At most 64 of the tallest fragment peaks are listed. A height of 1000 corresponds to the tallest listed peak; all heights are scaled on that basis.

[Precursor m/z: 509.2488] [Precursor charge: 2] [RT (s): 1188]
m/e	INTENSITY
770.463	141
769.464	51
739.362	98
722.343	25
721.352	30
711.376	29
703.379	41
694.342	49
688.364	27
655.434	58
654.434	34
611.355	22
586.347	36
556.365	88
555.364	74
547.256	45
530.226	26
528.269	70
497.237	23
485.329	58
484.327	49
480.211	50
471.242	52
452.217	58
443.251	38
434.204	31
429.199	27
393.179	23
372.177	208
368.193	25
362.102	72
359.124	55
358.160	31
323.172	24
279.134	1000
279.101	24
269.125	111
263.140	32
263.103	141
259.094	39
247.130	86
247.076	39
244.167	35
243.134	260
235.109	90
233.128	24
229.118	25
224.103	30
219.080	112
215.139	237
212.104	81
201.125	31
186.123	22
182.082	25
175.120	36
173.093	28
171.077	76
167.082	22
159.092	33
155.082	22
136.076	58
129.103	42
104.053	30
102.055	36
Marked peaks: 182.08 -> y1 +Y, 279.13 -> y2 +P, 393.18 -> y3 +N, 547.26 -> y5 +GP, 243.13 -> b2 +LE, 372.18 -> b3 +E, 471.24 -> b4 +V, 528.27 -> b5 +G, 739.36 -> b7 +PN, 530.23 -> y5-NH3, 721.35 -> b7-H2O, 722.34 -> b7-NH3, 215.14 -> a2, 443.25 -> a4, 155.08 -> internal-GP, 201.13 -> internal-EV-CO, 212.10 -> internal-PN, 229.12 -> internal-EV, 259.09 -> internal-EE, 269.13 -> internal-GPN, 358.16 -> internal-EEV, 368.19 -> internal-VGPN, 102.06 -> immonium E, 136.08 -> immonium Y
Putative peptide: LEEVGPNPY, 99%
Modified residues: none
Elemental formula: C46H68N10O16
Mass error: +1.5 ppm
Intensity explained: 56%
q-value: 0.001
Precursor neutral mass: 1016.483 Da
Cleavage: one end was not made by the enzyme
Residues whose order the peaks leave open: L1-E2

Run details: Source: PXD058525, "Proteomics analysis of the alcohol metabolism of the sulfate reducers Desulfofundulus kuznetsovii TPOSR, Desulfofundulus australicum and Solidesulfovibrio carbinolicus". Conditions of this sample: organism: Desulfofundulus kuznetsovii; strain: TPOSR; material: cells; genotype: wild type; treatment: electron donor: lactate (control); dose: 20 mM; time: mid-exponential phase; setting: 55 °C. The digest was prepared with trypsin. Note that the data were acquired on Orbitrap Exploris 480 with HCD fragmentation.